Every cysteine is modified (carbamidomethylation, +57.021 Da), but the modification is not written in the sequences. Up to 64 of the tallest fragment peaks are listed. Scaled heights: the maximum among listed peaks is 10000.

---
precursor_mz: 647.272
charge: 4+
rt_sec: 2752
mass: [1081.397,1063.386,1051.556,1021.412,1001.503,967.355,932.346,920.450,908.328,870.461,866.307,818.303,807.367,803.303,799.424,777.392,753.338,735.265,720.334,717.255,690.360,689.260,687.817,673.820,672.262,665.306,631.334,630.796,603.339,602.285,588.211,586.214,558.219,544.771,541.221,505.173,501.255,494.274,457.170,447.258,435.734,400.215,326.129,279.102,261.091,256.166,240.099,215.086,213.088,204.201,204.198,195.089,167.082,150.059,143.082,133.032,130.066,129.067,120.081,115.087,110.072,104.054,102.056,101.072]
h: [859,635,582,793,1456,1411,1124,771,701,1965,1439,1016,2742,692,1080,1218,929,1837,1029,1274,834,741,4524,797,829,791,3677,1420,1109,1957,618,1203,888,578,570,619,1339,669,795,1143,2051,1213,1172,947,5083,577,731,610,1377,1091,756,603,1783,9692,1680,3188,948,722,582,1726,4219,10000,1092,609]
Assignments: y1+ +M (150.059), y2+ +E (279.102), y6+ (735.265), y7+ +M (866.307), y8+ +T (967.355), y9+ +N (1081.397), b2+ +AA (143.082), b3+ +L (256.166), b5+ +TH (494.274), b6+ +H (631.334), b8+ +PA (799.424), b8++ (400.215), b9+ +A (870.461), b9++ (435.734), b10+ +M (1001.503), b10++ (501.255), b11++ +S (544.771), b12++ +N(+0.98) (602.285), b13++ +G (630.796), b14++ +N (687.817), b15++ +M (753.338), y2-H2O+ (261.091), y6-H2O+ (717.255), y9-H2O+ (1063.386), a2+ (115.087), a6+ (603.339), int(GH) (195.089), int(MGH) (326.129), int(MGHM) (457.170), immonium E (102.056), immonium M (104.054), immonium H (110.072)
Peptide call: AALTHHPAAMSN(+0.98)GNMNTMGHMMEM (almost certain, 99%)
Modified residues: deamidation on N12; Elemental formula: C103H164N32O34S6; Calculated monoisotopic mass: 2585.0412 Da; Bonds covered: 17 of 23; Protein match: Cyclic AMP-responsive element-binding protein 5 (CREB5, Q02930); Residues: 238-261; Organism: Homo sapiens

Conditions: The sample was obtained from Homo sapiens. The sample: strain: U2OS; material: cells; method: Q Exactive HF; fraction: F2. The data were collected using HCD fragmentation.